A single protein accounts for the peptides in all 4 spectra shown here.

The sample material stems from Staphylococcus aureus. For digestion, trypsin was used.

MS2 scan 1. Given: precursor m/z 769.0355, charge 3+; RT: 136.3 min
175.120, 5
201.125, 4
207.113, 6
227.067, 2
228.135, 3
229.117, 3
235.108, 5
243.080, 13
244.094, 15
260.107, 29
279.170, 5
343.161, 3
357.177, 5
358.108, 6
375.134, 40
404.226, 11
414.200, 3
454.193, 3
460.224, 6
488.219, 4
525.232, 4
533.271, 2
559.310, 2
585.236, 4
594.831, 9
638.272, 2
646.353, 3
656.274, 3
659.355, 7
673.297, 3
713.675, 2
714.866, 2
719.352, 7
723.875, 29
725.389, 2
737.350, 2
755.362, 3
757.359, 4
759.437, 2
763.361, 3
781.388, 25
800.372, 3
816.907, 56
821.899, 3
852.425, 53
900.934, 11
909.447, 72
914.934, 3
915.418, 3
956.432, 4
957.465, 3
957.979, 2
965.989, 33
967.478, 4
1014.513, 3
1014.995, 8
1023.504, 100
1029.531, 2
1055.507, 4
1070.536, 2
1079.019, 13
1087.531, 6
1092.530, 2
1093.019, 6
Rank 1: MQDLNAADEEAAMRIIEGTAR
Chance of being right: 0.99
Marked peaks: y(1) (175.120), y(4) (404.226), y(5) (533.271), y(6) (646.353), y(7) (759.437), y(10)^2 (559.310), y(11)^2 (594.831), y(12)^2 (659.355), y(13)^2 (723.875), y(14)^2 (781.388), y(15)^2 (816.907), y(16)^2 (852.425), y(17)^2 (909.447), y(18)^2 (965.989), y(19)^2 (1023.504), y(20)^2 (1087.531), b(2) (260.107), b(3) (375.134), b(4) (488.219), b(6) (673.297), y(13)-H2O^2 (714.866), y(17)-NH3^2 (900.934), y(19)-NH3^2 (1014.995), y(20)-NH3^2 (1079.019), b(2)-NH3 (243.080), b(3)-NH3 (358.108), b(5)-NH3 (585.236), b(6)-NH3 (656.274), a(4) (460.224), prec-NH3^3 (763.361), internal DL-CO (201.125), internal LN (228.135), internal DL (229.117), internal QD (244.094), internal DLN (343.161), internal QDL (357.177), internal DLNA (414.200)

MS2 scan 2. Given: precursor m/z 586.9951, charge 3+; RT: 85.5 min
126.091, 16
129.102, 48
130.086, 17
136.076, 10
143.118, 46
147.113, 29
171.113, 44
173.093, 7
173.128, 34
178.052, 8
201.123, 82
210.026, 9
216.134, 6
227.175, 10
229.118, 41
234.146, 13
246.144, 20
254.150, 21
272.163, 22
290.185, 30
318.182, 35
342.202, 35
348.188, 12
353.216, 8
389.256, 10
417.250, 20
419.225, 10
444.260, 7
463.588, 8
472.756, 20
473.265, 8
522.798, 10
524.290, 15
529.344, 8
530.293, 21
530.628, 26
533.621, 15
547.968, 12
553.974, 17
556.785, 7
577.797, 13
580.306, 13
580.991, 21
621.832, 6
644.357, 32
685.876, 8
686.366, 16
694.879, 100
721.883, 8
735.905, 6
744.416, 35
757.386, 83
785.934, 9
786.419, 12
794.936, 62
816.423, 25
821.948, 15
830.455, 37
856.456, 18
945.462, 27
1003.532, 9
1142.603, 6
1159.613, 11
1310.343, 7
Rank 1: VATVTKDQVREIANSK
Chance of being right: 0.99
Marked peaks: y(1) (147.113), y(2) (234.146), y(3) (348.188), y(4) (419.225), y(9)^2 (522.798), y(10) (1159.613), y(10)^2 (580.306), y(11)^2 (644.357), y(12)^2 (694.879), y(13)^2 (744.416), y(14)^2 (794.936), y(14)^3 (530.293), y(15)^2 (830.455), y(15)^3 (553.974), b(2) (171.113), b(3) (272.163), y(1)-H2O (129.102), y(1)-NH3 (130.086), y(2)-H2O (216.134), y(12)-H2O^2 (685.876), y(12)-NH3^2 (686.366), y(13)-NH3^2 (735.905), y(14)-H2O^2 (785.934), y(14)-NH3^2 (786.419), y(15)-NH3^2 (821.948), b(3)-H2O (254.150), b(4)-H2O (353.216), a(2) (143.118), prec-H2O^3 (580.991), internal AT (173.093), internal TV-CO (173.128), internal TV (201.123), y(14)^3+i (530.628)

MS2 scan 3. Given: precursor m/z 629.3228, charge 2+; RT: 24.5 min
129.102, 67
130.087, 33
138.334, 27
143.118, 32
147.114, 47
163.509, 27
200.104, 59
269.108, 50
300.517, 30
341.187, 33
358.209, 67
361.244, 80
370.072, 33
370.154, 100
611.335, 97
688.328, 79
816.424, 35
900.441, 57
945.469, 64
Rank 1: AAGIEKGSGEPNK
Chance of being right: 0.99
Marked peaks: y(1) (147.114), y(3) (358.209), y(7) (688.328), y(8) (816.424), y(9) (945.469), b(3) (200.104), b(10) (900.441), y(1)-H2O (129.102), y(1)-NH3 (130.087), y(3)-NH3 (341.187)

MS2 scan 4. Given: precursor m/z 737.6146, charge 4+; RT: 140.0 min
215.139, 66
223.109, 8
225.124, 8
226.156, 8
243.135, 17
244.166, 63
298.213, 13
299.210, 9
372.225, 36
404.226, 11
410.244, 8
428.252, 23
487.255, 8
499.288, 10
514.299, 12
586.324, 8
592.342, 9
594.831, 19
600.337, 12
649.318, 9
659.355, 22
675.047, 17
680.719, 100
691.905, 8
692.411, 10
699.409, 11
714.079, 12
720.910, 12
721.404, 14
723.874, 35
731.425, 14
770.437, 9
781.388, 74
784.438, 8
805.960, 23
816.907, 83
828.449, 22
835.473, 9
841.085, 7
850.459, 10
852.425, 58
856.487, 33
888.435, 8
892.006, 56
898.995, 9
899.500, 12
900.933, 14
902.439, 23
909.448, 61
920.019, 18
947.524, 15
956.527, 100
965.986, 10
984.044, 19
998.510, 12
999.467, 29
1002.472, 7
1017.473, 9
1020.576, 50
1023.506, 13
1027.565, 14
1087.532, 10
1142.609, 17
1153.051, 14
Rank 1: EIANSKMQDLNAADEEAAMRIIEGTAR
Chance of being right: 0.99
Marked peaks: y(4) (404.226), y(11)^2 (594.831), y(12)^2 (659.355), y(13)^2 (723.874), y(14)^2 (781.388), y(15)^2 (816.907), y(16)^2 (852.425), y(17)^2 (909.448), y(18)^2 (965.986), y(19)^2 (1023.506), y(20)^2 (1087.532), y(21)^2 (1153.051), b(2) (243.135), b(8) (902.439), b(9) (1017.473), y(11)-NH3^2 (586.324), y(17)-NH3^2 (900.933), b(2)-H2O (225.124), b(9)-H2O (999.467), b(12)-H2O^2 (649.318), a(2) (215.139)

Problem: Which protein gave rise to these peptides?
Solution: Large ribosomal subunit protein uL11 (rplK, P0A0F1).

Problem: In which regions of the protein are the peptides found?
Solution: AAGIEKGSGEPNK (82-94), VATVTKDQVREIANSK (97-112), EIANSKMQDLNAADEEAAMRIIEGTAR (107-133), MQDLNAADEEAAMRIIEGTAR (113-133).

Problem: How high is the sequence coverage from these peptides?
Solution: 36% coverage, from 50 of 140 residues.